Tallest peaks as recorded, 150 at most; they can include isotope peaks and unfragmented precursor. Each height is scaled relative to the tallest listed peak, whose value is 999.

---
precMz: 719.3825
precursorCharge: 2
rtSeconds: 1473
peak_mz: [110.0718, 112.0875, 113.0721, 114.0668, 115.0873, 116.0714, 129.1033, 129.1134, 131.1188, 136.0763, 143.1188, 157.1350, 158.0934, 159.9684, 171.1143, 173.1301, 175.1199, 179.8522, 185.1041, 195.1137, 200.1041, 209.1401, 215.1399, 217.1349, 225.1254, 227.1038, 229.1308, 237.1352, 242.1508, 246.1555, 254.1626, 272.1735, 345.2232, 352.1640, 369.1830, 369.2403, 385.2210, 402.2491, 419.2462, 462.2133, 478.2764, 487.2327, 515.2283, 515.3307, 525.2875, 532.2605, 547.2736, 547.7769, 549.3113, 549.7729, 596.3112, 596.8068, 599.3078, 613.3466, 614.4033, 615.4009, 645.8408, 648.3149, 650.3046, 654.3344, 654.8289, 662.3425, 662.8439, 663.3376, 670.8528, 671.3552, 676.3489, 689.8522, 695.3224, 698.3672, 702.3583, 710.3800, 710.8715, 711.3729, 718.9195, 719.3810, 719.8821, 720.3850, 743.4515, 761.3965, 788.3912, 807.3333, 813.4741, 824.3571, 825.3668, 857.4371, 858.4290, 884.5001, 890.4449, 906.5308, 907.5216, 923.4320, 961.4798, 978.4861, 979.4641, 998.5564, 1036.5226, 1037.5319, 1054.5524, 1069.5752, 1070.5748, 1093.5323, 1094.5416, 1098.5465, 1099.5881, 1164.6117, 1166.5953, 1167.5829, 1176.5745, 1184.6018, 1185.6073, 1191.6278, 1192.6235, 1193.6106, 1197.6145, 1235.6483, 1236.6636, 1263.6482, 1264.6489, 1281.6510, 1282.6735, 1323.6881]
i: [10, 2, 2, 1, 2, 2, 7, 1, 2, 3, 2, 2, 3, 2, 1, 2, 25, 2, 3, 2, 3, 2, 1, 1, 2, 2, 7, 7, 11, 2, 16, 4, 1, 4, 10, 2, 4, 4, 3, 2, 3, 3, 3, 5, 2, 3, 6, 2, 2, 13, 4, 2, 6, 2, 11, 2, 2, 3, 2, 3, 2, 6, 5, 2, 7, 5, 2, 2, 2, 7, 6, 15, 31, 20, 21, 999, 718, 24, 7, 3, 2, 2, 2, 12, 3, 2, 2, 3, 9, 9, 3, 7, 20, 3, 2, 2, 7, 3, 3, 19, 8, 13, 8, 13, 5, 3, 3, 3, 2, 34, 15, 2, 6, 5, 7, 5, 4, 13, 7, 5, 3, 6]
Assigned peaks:
ion	m/z
imm R-NH3	112.0875
imm R	129.1134
imm Y	136.0763
int. LG-CO	143.1188
y1-NH3	158.0934
int. LG	171.1143
y1	175.1199
y2-NH3	229.1308
b2-NH3	237.1352
y2	246.1555
b2	254.1626
y3	345.2232
b3-NH3	352.1640
b3	369.1830
y4-NH3	385.2210
y4	402.2491
b7++	462.2133
b4-NH3	515.2283
y5	515.3307
b4	532.2605
b9++	547.2736
b9++ isotope	547.7769
y6	614.4033
y6 isotope	615.4009
y11-NH3++	662.3425
y11-NH3++ isotope	662.8439
y11++	670.8528
y11++ isotope	671.3552
b5	695.3224
prec-H2O++	710.3800
prec-NH3++	710.8715
prec-NH3++ isotope	711.3729
prec++	719.3810
prec++ isotope	719.8821
prec++ 2nd isotope	720.3850
y7	743.4515
b6-NH3	807.3333
b6	824.3571
b6 isotope	825.3668
b7	923.4320
b8	1036.5226
b8 isotope	1037.5319
y9	1069.5752
y9 isotope	1070.5748
b9	1093.5323
b9 isotope	1094.5416
a10	1164.6117
y10-H2O	1166.5953
y10-NH3	1167.5829
y10	1184.6018
y10 isotope	1185.6073
b10	1192.6235
a11	1235.6483
b11	1263.6482
b11 isotope	1264.6489
y11-NH3	1323.6881
Leading candidate: PRDYYEVLGVAR
Estimated confidence: 0.99
PTMs: none
Chemical formula: C65H100N18O19
Error: +6.4 ppm
Source protein: Chaperone protein DnaJ (dnaJ, A0A4P6HJZ5)
Residues: 2-13
Measured neutral mass: 1436.750 Da

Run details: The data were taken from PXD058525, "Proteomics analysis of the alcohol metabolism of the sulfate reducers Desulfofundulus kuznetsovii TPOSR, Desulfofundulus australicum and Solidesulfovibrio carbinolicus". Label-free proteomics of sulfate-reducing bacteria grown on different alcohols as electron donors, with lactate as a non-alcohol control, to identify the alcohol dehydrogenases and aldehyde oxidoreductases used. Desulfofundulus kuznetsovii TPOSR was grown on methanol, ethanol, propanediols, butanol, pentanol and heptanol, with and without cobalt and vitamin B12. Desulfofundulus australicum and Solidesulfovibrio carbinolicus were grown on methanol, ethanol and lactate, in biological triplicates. Conditions of this sample: material: cells; genotype: wild type; treatment: electron donor: ethanol; dose: 20 mM; medium: sulfate basal medium with cobalt and vitamin B12; time: mid-exponential phase. Digestion: trypsin. Instrument: Orbitrap Exploris 480, HCD.